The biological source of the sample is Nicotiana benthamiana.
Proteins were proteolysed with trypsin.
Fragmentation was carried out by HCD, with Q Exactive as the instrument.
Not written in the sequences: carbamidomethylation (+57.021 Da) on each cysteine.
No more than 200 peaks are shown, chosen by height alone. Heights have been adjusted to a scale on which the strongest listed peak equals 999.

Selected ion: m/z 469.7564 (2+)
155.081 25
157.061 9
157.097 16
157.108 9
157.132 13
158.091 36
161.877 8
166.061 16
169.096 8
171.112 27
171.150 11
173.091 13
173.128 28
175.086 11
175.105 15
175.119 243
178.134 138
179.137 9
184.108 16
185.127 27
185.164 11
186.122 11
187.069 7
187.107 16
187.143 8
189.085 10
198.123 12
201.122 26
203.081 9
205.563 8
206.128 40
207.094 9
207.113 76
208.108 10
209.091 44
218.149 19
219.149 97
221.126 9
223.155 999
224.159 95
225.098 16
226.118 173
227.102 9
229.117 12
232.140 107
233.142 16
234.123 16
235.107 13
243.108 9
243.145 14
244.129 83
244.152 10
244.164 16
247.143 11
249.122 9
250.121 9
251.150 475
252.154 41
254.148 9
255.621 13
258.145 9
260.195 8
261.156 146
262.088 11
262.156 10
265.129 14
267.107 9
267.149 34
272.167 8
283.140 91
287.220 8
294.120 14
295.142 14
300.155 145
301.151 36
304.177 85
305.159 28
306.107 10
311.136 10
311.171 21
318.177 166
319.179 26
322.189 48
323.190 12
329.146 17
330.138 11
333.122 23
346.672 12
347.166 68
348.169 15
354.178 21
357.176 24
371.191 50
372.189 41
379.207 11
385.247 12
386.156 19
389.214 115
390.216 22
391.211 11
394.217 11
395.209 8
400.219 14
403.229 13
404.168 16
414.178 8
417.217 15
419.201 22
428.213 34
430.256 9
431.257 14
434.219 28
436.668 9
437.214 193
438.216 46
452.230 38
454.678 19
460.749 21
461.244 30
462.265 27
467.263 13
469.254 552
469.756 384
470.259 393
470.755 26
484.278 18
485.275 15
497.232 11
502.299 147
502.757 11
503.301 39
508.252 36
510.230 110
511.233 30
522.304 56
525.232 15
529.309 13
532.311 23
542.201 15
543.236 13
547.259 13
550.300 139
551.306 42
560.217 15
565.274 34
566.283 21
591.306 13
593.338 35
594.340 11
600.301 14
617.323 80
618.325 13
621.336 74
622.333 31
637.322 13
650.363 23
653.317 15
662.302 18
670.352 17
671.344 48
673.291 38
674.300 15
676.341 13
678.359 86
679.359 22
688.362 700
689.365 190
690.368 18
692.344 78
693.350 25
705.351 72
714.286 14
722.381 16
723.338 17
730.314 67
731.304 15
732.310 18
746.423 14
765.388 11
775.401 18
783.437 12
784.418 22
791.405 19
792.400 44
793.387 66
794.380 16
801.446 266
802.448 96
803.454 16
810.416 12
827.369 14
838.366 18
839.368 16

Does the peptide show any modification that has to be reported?
No, nothing to report.

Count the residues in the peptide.
Residue count: 9.

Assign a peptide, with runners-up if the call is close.
HIADLAGNK
Probability correct: 0.99

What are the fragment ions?
  157.132 internal-IA-CO
  185.127 internal-IA
  201.122 internal-DL-CO
  223.155 a2
  224.159 a2 isotope
  229.117 internal-DL
  243.108 internal-AGN
  243.145 y2-H2O
  244.129 y2-NH3
  251.150 b2
  252.154 b2 isotope
  261.156 y2
  262.156 y2 isotope
  300.155 internal-IAD
  301.151 y3-NH3
  304.177 b3-H2O
  311.171 b6 2+
  318.177 y3
  319.179 y3 isotope
  322.189 b3
  323.190 b3 isotope
  357.176 internal-DLAG
  371.191 internal-ADLA
  372.189 y4-NH3
  389.214 y4
  390.216 y4 isotope
  419.201 b4-H2O
  437.214 b4
  438.216 b4 isotope
  460.749 prec-H2O 2+
  461.244 prec-NH3 2+
  469.756 prec 2+
  470.259 prec 2+ isotope
  502.299 y5
  503.301 y5 isotope
  522.304 a5
  550.300 b5
  551.306 b5 isotope
  593.338 a6
  594.340 a6 isotope
  600.301 y6-NH3
  617.323 y6
  618.325 y6 isotope
  621.336 b6
  650.363 a7
  670.352 y7-H2O
  678.359 b7
  679.359 b7 isotope
  688.362 y7
  689.365 y7 isotope
  690.368 y7 2nd isotope
  783.437 y8-H2O
  784.418 y8-NH3
  792.400 b8
  801.446 y8
  802.448 y8 isotope
  803.454 y8 2nd isotope

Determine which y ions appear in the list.
y2, y3, y4, y5, y6, y7 and y8.